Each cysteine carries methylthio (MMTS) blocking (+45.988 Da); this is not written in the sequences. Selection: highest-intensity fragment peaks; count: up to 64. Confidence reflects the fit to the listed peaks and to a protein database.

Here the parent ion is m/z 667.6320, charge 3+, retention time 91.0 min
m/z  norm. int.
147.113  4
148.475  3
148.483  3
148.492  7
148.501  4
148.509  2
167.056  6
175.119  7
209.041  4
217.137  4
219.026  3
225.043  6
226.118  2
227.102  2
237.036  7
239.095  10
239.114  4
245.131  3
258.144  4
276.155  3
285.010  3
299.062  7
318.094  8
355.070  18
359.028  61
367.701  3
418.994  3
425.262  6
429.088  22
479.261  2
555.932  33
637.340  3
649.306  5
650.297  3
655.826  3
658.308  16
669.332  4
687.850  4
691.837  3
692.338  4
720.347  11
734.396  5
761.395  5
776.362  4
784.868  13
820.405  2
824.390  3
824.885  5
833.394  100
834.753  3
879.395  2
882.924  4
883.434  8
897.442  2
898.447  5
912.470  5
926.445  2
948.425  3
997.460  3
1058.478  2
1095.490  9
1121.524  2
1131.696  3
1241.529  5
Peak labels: y1 +R (175.12); y3 +LH (425.26); y5 +ED (669.33); y7 +ID (897.44); y10²⁺ +QER (655.83); y11²⁺ +E (720.35); y12²⁺ +E (784.87); y13²⁺ +P (833.39); y13³⁺ (555.93); y14²⁺ +V (882.92); y15²⁺ +S (926.45); b2 +CS (237.04); y12-NH3²⁺ (776.36); y13-H2O²⁺ (824.39); y13-NH3²⁺ (824.89); b2-H2O (219.03); b3-H2O (318.09); a2 (209.04)
Peptide: CSVPEEQERIDEDLHR (99%)
Mods: only the fixed ones; Formula: C80H129N25O31S2; Theoretical neutral mass: 1999.8728 Da; Precursor error: +0.7 ppm; Bond coverage: 10 of 15; Protein: MORC family CW-type zinc finger protein 4 (Morc4, Q8BMD7); Measured neutral mass: 1999.874 Da

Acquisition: Organism of origin: Mus musculus. Experimental condition: strain: TSGFP trophoblast stem cell line; material: trophoblast stem cells; genotype: Tbl1x-3xFlag overexpression; treatment: PD0325901; dose: 3 µM; extract: anti-FLAG co-immunoprecipitation of nuclear extract, on-bead digest; method: Orbitrap Fusion Lumos. Digestion enzyme: trypsin. Fragmentation by HCD.